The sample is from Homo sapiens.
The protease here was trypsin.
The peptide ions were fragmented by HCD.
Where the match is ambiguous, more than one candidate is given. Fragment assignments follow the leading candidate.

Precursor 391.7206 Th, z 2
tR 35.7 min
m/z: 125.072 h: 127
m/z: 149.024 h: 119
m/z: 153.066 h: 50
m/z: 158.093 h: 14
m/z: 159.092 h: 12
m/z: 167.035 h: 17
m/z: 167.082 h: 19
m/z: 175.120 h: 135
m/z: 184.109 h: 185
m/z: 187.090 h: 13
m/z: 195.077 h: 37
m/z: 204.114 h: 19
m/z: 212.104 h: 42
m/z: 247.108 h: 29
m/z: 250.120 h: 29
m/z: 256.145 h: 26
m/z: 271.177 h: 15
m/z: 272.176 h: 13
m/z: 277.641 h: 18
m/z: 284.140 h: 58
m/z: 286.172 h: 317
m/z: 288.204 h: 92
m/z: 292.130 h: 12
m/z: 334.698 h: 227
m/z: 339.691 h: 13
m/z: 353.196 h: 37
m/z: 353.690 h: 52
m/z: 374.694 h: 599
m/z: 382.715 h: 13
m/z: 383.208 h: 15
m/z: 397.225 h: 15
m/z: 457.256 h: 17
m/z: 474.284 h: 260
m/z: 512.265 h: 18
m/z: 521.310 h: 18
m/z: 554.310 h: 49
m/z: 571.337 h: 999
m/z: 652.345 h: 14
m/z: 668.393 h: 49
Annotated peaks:
175.120: y1 +R
288.204: y2 +I
474.284: y3 +W
571.337: y4 +P
286.172: y4++
668.393: y5 +P
334.698: y5++
212.104: b2 +NP
158.093: y1-NH3
271.177: y2-NH3
457.256: y3-NH3
554.310: y4-NH3
195.077: b2-NH3
292.130: b3-NH3
184.109: a2
382.715: precursor-H2O++
383.208: precursor-NH3++
256.145: internal-PW-CO
284.140: internal-PW
397.225: internal-PWI
159.092: Imm-W
Likeliest peptide: NPPWIR
ID confidence: 99%
Formula: C37H55N11O8
Calculated monoisotopic mass: 781.4235 Da
Cleavages seen: 5 of 5
Taxon: Homo sapiens
Observed mass: 781.427 Da